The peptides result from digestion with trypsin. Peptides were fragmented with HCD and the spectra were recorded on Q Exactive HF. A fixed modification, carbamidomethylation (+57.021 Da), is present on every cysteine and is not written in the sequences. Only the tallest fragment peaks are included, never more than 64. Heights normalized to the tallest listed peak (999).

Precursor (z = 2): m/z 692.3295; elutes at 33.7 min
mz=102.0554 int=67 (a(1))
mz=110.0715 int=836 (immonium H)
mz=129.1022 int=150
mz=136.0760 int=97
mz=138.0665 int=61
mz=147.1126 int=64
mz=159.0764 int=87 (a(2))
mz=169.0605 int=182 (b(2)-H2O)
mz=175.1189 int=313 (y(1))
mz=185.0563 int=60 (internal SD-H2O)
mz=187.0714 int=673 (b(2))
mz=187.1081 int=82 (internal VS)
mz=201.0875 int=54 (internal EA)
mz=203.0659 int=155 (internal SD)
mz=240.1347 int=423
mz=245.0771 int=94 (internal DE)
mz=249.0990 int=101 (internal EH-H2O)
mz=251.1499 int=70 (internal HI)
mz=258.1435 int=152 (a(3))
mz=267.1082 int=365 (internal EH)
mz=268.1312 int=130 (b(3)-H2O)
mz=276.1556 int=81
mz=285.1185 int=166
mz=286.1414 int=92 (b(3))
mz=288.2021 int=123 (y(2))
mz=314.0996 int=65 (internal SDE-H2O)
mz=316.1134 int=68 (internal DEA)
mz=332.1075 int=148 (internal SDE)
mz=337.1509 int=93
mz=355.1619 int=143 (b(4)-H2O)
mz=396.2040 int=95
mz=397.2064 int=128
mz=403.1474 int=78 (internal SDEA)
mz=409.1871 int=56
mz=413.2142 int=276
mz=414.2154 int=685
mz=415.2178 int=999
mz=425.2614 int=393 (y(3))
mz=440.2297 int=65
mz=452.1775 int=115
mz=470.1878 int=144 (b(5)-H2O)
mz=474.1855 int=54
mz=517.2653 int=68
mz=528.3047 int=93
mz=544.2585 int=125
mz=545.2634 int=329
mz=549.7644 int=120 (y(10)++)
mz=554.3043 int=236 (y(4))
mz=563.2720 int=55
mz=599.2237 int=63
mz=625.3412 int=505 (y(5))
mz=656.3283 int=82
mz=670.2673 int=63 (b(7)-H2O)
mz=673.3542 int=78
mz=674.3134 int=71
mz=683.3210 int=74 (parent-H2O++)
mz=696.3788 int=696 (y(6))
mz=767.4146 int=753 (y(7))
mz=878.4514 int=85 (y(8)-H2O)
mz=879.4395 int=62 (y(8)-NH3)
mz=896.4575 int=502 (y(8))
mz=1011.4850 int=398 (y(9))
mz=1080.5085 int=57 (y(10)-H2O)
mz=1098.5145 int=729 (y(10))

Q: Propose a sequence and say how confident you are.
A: EGVSDEAAAEHIR (very high)

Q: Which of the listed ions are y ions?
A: y1, y2, y3, y4, y5, y6, y7, y8, y9 and y10.

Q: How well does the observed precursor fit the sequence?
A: Error +1.3 ppm vs. calculated m/z 692.3286.